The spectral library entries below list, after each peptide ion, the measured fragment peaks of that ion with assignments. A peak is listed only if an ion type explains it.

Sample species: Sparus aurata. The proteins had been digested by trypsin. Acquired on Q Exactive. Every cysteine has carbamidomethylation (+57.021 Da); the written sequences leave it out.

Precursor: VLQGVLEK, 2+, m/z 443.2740
72.081,0.96 (V immonium)
84.045,0.11 (E-H2O immonium)
84.081,0.08 (K-NH3 immonium)
86.097,1.00 (L/I immonium)
101.071,0.19 (Q immonium)
129.102,0.10 (y1-H2O)
130.086,0.09 (y1-NH3)
147.113,0.16 (y1)
185.165,0.55 (a2)
213.159,0.12 (b2)
243.134,0.05 (int(LE))
258.144,0.09 (y2-H2O)
276.155,0.10 (y2)
285.155,0.12 (int(QGV))
389.239,0.10 (y3)
545.330,0.15 (y5)
655.376,0.06 (y6-H2O)
656.360,0.13 (y6-NH3)
673.387,0.07 (y6)
786.473,0.04 (y7)
Match probability: 99%

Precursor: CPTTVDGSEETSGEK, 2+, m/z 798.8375
129.102,0.15 (y1-H2O)
130.087,0.13 (y1-NH3)
133.043,0.19 (a1)
147.113,0.19 (y1)
175.108,0.09 (int(TT-CO))
185.093,0.12 (int(TT-H2O))
199.108,0.13 (int(PT))
203.103,0.08 (int(TT))
230.096,0.19 (a2)
258.091,0.27 (b2)
276.156,0.07 (y2)
333.178,0.17 (y3)
341.129,0.08 (b3-H2O)
359.139,0.47 (b3)
420.209,0.26 (y4)
442.176,0.34 (b4-H2O)
460.188,0.15 (b4)
521.257,0.27 (y5)
541.245,0.16 (b5-H2O)
650.298,0.13 (y6)
661.293,0.06 (y13-H2O²⁺)
718.823,0.16 (y14²⁺)
779.342,0.10 (y7)
789.829,0.33 (prec-H2O²⁺)
923.399,0.57 (y9)
1038.425,1.00 (y10)
1137.490,0.47 (y11)
1238.541,0.35 (y12)
1339.589,0.16 (y13)
Match probability: 99%